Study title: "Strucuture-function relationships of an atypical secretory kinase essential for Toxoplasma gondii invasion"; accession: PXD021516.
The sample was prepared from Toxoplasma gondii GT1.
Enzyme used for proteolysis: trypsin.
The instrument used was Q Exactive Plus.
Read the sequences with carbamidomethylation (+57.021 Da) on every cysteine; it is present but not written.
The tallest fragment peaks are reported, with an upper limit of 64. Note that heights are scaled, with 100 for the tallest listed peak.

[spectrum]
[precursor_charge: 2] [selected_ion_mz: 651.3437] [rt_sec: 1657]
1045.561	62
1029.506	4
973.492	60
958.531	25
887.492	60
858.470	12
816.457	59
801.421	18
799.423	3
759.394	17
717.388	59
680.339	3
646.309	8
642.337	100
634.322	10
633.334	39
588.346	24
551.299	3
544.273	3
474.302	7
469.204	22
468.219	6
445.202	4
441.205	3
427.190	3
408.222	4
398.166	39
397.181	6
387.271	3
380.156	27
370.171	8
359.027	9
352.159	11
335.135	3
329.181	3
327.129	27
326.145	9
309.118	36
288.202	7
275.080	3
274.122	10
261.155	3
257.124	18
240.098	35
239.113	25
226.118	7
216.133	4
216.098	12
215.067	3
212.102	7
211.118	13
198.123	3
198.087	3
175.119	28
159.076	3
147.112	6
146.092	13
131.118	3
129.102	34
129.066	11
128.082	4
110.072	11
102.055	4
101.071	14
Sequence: QQSAAVENSLVR - confident
Calculated mass: 1300.6735 Da
Error: -0.5 ppm
Matched intensity: 61%
Cleavages seen: 9 of 11
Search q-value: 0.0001
Protein: Putative myosin heavy chain (TGGT1_258060, S7W7F1)
Precursor neutral mass: 1300.673 Da
Residues whose order the peaks leave open: L10-V11
Fragment ions:
- 175.119: y1
- 387.271: y3
- 474.302: y4
- 588.346: y5
- 717.388: y6
- 816.457: y7
- 887.492: y8
- 958.531: y9
- 1045.561: y10
- 257.124: b2
- 799.423: y7-NH3
- 239.113: b2-H2O
- 240.098: b2-NH3
- 326.145: b3-H2O
- 327.129: b3-NH3
- 397.181: b4-H2O
- 398.166: b4-NH3
- 468.219: b5-H2O
- 469.204: b5-NH3
- 101.071: a1
- 642.337: p-H2O 2+
- 159.076: SA internal
- 198.087: QS-H2O internal
- 216.098: QS internal
- 329.181: SAAV internal
- 102.055: Imm-E